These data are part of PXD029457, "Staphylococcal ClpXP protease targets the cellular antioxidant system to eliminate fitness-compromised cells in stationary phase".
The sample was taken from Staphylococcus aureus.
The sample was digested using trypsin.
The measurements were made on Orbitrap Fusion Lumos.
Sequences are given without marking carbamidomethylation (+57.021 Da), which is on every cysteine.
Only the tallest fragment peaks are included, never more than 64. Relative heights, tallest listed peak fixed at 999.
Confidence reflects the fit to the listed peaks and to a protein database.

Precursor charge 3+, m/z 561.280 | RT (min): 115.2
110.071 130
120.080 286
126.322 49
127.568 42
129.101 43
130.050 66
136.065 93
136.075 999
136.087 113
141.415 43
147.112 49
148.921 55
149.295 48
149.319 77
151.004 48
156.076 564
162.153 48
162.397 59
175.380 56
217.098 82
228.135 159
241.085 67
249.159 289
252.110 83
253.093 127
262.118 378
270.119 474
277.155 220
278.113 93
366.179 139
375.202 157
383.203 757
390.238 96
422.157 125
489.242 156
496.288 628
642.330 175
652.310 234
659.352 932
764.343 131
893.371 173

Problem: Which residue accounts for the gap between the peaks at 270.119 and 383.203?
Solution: That is a gap of 113.084, so it matches leucine or isoleucine (L/I) (residue mass 113.084).

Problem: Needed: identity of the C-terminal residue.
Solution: Histidine (H).

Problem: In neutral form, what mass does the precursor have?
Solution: It is 1680.818 Da, since (m/z − 1.00728) × 3 gives that value.

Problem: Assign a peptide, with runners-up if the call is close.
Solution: FNLNYEEIYILNH (99%)

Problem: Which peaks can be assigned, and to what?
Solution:
imm H 110.071
imm F 120.080
imm Y 136.075
y1 156.076
int. NL 228.135
int. IY-CO 249.159
y2-H2O 252.110
y2-NH3 253.093
b2 262.118
y2 270.119
int. IY 277.155
int. NY 278.113
y3-NH3 366.179
b3 375.202
y3 383.203
int. IYI 390.238
int. YEE 422.157
b4 489.242
y4 496.288
y5-NH3 642.330
b5 652.310
y5 659.352
b7-NH3 893.371

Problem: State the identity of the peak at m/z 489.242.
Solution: Peak at m/z 489.242, assigned b4: the first 4 residues (FNLN), charge 1+.

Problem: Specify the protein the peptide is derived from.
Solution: HTH-type transcriptional regulator SarR (sarR, Q7A2M3), residues 28 to 40.